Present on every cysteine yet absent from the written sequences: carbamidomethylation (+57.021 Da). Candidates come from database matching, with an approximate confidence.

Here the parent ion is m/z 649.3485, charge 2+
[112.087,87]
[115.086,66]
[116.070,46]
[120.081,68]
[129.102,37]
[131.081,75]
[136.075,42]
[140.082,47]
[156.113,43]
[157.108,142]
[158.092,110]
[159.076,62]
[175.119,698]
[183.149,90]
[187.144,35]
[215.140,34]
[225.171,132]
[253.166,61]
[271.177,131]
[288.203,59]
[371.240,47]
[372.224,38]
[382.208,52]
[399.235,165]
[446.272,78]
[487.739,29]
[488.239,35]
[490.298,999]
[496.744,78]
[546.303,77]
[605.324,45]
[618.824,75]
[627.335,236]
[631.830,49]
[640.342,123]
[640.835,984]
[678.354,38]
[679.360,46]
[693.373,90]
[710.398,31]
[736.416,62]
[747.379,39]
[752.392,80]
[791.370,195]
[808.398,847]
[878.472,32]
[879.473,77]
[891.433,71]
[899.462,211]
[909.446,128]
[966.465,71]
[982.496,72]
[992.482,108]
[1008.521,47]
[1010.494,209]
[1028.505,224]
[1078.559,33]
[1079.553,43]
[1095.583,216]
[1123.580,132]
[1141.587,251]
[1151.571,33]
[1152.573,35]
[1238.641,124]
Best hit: RIEFFDTTLR
Certainty: 99%
Formula: C59H92N16O17 | Theoretical neutral mass: 1296.6826 Da | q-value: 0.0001 | Protein match: 2-isopropylmalate synthase (leuA, A0A857DJY6) | Position in protein: 3-12 | Organism: Dehalobacter restrictus
Annotation: y1 175.119; y2 288.203; y4 490.298; y5 605.324; y6 752.392; y7 899.462; y8 1028.505; y9 1141.587; b3 399.235; b4 546.303; b5 693.373; b6 808.398; b7 909.446; b8 1010.494; b9 1123.580; y1-H2O 157.108; y1-NH3 158.092; y2-NH3 271.177; y3-NH3 372.224; b2-NH3 253.166; b3-NH3 382.208; b6-NH3 791.370; b7-H2O 891.433; b8-H2O 992.482; b8-H2O²⁺ 496.744; a3 371.240; a8 982.496; a9 1095.583; p-H2O²⁺ 640.342; p-NH3²⁺ 640.835; internal TL-CO 187.144; internal TL 215.140; immonium R-NH3 112.087; immonium F 120.081

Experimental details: Sample organism: Dehalobacter restrictus. Digestion protease: trypsin. Measured on Orbitrap Exploris 480 (HCD).